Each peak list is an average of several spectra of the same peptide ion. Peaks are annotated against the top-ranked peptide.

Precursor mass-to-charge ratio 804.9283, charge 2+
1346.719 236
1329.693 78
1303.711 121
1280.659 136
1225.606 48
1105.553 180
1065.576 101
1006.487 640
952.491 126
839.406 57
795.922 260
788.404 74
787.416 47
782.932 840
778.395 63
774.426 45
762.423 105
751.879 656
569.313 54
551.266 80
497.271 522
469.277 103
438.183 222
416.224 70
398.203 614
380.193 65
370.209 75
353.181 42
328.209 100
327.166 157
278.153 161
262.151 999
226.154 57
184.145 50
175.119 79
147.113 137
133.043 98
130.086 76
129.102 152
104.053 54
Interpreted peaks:
mz,ion
175.119,y1 +R
262.151,y2 +S
1329.693,b11-H2O
795.922,precursor-H2O^2
Ranked matches:
#1 KRPFYQVVVAD[Carboxy]SR 60%
#2 other 40%

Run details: The origin of the sample is Escherichia coli. The fragmentation method was HCD.